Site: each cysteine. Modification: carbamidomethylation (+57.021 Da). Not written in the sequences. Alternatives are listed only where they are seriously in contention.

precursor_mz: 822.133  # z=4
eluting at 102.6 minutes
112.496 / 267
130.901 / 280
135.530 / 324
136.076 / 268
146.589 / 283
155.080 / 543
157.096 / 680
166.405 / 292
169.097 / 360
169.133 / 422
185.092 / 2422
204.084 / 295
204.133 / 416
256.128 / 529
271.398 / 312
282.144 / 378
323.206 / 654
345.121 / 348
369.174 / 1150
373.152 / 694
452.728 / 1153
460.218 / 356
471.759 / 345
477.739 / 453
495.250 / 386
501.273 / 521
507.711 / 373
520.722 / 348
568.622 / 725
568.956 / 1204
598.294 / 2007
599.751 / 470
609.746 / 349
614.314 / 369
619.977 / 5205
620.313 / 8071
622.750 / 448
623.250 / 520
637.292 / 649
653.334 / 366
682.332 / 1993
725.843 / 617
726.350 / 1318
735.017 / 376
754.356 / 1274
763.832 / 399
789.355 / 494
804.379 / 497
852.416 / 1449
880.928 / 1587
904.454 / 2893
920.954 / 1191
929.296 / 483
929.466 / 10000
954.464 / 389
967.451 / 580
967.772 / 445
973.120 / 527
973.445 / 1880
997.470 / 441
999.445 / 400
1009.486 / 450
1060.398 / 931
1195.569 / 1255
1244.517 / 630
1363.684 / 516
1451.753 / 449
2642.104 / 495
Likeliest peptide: (ac)-AAPSPSGGGGSGGGSGSGTPGPVGSPAPGHPAVSSMQGK
Estimated probability: 0.90
Theoretical neutral mass: 3284.5116 Da | Intensity explained: 71% | Bonds covered: 13 of 38 | Neutral mass: 3284.503 Da
Peaks accounted for: 155.080 is internal-PG; 157.096 is a2; 169.097 is internal-AP; 185.092 is b2; 204.133 is y2; 256.128 is internal-APS; 282.144 is b3; 369.174 is b4; 452.728 is y9^2; 495.250 is internal-PGPVGS; 568.622 is y18^3; 568.956 is y18^3 M+1; 598.294 is y12^2; 619.977 is y20^3; 620.313 is y20^3 M+1; 637.292 is y6; 682.332 is y14^2; 725.843 is y15^2; 754.356 is y16^2; 852.416 is y18^2; 880.928 is y19^2; 904.454 is y9; 920.954 is y20-17^2; 929.466 is y20^2; 973.120 is y35^3; 1195.569 is y12; 1363.684 is y14

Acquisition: The analysed material came from Homo sapiens. Recorded for this sample: material: colorectal tissue, microdissected cells (FFPE); clinical group: normal mucosa. The peptides come from proteins digested with trypsin. Peptides were fragmented with HCD.